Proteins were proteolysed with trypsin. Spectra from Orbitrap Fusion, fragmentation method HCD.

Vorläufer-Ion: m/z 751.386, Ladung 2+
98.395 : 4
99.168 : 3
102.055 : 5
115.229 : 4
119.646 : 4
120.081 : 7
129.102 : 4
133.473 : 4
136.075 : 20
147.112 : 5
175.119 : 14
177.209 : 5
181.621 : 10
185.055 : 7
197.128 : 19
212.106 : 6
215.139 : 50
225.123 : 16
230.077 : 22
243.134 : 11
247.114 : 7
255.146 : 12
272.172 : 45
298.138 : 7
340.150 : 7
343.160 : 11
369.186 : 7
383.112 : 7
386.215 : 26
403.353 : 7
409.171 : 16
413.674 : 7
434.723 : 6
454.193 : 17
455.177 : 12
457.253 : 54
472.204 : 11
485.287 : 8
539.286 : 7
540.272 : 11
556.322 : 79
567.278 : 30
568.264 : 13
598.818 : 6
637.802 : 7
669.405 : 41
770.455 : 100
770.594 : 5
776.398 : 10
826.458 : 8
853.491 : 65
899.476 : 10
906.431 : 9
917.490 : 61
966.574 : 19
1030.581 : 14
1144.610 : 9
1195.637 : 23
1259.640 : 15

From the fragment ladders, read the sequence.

The precursor at m/z 751.386, charge 2+, has a neutral mass of 1500.757 Da.

y-ion ladder, read starting at the C-terminus, from H2O plus a proton (19.018):
y1 175.119: +156.101 = R
y2 272.172: +97.053 = P
y3 386.215: +114.043 = N
y4 457.253: +71.038 = A
y5 556.322: +99.069 = V
y6 669.405: +113.083 = L/I
y7 770.455: +101.050 = T
y8 917.490: +147.035 = M(+15.99)
y9 1030.581: +113.091 = L/I
y10 1144.610: +114.029 = N
y11 1259.640: +115.030 = D
Between the last y ion and the whole peptide (MH+): 242.12 = a gap that fits E + L/I, or K + N (order open)

b ladder (N-terminus first), start = proton (1.007):
b2 243.134: +242.127 = a gap that fits E + L/I, or K + N (order open)
b4 472.204: +229.070 = a gap that fits D + N (order open)

Combined: [gap 242.127]DNLM(+15.99)TLVANPR. These steps give only the mass of each gap. Any L could be I.

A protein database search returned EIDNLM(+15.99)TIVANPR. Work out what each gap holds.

EI weighs 242.127, for the gap of 242.127.
The whole peptide comes to 1500.761 Da, against 1500.757 measured.

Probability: 0.99
Fragment assignments: 102.055 a1 | 175.119 y1 | 215.139 a2 | 225.123 b2-H2O | 230.077 DN internal | 243.134 b2 | 255.146 y2-NH3 | 272.172 y2 | 340.150 b3-H2O | 343.160 IDN internal | 369.186 y3-NH3 | 386.215 y3 | 454.193 b4-H2O | 455.177 b4-NH3 | 457.253 y4 | 472.204 b4 | 556.322 y5 | 567.278 b5-H2O | 568.264 b5-NH3 | 669.405 y6 | 770.455 y7 | 853.491 y8-CH4SO | 899.476 y8-H2O | 917.490 y8 | 966.574 y9-CH4SO | 1030.581 y9 | 1144.610 y10 | 1195.637 y11-CH4SO | 1259.640 y11